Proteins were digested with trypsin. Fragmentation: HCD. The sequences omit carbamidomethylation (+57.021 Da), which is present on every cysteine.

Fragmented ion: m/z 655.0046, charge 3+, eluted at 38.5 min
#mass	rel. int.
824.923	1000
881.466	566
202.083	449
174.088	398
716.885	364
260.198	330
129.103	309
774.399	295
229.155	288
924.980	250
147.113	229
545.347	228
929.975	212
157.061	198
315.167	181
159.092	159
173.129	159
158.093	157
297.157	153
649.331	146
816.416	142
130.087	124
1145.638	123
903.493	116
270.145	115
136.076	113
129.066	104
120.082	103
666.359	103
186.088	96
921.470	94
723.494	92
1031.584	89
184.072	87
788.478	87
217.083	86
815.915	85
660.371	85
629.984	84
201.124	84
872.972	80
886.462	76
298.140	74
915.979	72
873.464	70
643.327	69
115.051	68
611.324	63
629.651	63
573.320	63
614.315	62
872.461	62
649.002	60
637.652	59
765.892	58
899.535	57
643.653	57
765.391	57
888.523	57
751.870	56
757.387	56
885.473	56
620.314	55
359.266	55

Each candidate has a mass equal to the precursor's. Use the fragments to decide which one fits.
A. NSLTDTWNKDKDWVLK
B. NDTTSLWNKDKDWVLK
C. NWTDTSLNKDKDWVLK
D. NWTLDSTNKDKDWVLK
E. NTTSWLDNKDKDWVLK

A - NSLTDTWNKDKDWVLK. The matched b and y ions number 17 for A, 12 for B, 11 for C, 11 for D and 11 for E.

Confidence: confident
Identified fragments: 129.103 is y1-H2O, 130.087 is y1-NH3, 147.113 is y1, 159.092 is immonium W, 173.129 is SL-CO internal, 174.088 is a2, 184.072 is b2-H2O, 201.124 is SL internal, 202.083 is b2, 217.083 is TD internal, 260.198 is y2, 297.157 is b3-H2O, 298.140 is b3-NH3, 315.167 is b3, 359.266 is y3, 545.347 is y4, 573.320 is y9++, 649.002 is precursor-H2O+++, 649.331 is precursor-NH3+++, 660.371 is y5, 666.359 is y10++, 716.885 is y11++, 765.391 is y12-H2O++, 765.892 is y12-NH3++, 774.399 is y12++, 815.915 is y13-H2O++, 816.416 is y13-NH3++, 824.923 is y13++, 872.461 is y14-H2O++, 881.466 is y14++, 886.462 is y7-NH3, 903.493 is y7, 915.979 is y15-H2O++, 924.980 is y15++, 1031.584 is y8, 1145.638 is y9